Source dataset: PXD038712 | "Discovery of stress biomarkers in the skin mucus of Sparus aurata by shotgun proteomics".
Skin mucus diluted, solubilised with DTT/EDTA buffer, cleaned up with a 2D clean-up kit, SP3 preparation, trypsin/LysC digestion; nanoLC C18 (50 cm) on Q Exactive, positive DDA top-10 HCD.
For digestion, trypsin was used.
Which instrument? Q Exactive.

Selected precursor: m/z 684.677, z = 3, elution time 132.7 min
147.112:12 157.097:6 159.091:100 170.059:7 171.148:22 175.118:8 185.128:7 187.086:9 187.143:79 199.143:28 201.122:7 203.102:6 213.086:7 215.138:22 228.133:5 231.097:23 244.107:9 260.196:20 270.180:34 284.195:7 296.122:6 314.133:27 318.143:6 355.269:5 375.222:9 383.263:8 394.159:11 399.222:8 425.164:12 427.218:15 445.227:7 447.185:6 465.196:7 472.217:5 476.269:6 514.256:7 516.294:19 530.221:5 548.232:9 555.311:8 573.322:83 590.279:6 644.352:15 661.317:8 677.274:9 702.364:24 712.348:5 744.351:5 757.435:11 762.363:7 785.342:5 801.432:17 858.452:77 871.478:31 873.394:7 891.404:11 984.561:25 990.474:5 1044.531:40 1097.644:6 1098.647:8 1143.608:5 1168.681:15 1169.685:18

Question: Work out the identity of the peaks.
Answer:
147.112,y1
260.196,y2
375.222,y3
476.269,y4
573.322,y5
702.364,y6
801.432,y7
858.452,y8
1044.531,y9
1143.608,y10
215.138,b2
445.227,b4
555.311,y5-18
514.256,y9-17^2
427.218,b4-18
590.279,b5-18
661.317,b6-18
762.363,b7-18
891.404,b8-18
990.474,b9-18
187.143,a2
157.097,int(GV)
203.102,int(TE-28)
213.086,int(TE-18)
231.097,int(TE)
244.107,int(WG)
296.122,int(PTD-18)
314.133,int(PTD)
394.159,int(TEY)
465.196,int(TEYA)
472.217,int(EVWG)
159.091,Imm-W

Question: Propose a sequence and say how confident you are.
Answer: TITEYATEVWGVEPTDLK
Estimated probability: 0.99